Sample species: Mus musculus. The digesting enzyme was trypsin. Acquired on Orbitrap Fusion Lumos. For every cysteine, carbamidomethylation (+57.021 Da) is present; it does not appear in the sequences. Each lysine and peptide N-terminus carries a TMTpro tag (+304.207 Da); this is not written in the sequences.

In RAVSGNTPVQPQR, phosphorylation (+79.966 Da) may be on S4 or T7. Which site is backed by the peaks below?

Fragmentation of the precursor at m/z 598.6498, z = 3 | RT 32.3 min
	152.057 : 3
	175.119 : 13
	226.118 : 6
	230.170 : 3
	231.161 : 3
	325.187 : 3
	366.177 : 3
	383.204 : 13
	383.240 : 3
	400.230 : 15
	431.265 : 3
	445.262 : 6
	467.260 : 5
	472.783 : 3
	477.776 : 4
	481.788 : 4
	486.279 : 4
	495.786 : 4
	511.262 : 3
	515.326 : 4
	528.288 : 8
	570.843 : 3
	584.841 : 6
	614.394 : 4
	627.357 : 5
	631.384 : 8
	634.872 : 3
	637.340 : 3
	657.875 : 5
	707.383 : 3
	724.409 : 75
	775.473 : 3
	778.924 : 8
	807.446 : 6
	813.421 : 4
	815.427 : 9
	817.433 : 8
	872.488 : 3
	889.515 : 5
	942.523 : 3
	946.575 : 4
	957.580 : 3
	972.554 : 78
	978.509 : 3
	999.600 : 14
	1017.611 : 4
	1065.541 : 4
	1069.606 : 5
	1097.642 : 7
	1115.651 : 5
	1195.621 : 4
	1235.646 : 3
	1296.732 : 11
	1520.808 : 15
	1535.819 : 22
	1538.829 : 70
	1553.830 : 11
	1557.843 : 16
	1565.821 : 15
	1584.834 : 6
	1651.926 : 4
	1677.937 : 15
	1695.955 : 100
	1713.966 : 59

With the modification at T7, the peptide reads RAVSGNT(ph)PVQPQR. Take b6²⁺ at 445.262, b5 at 775.473 and b6 at 889.515: this evidence fits T7 and not S4.

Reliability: 99%
Marked peaks:
  972.554 b7-H3PO4
  724.409 y6
  400.230 y3
  383.204 y3-NH3
  175.119 y1
  1296.732 b10-H3PO4
  528.288 y4
  445.262 b6²⁺
  807.446 y7-H3PO4
  584.841 b9-H3PO4²⁺
  1069.606 b8-H3PO4
  627.357 y5
  889.515 b6
  515.326 b2-NH3
  1065.541 y10-H3PO4
  614.394 b3-NH3
  872.488 b6-NH3
  325.187 int PVQ
  511.262 y4-NH3
  775.473 b5
  231.161 b1²⁺
  707.383 y6-NH3
  1235.646 y12-H3PO4
  978.509 y9-H3PO4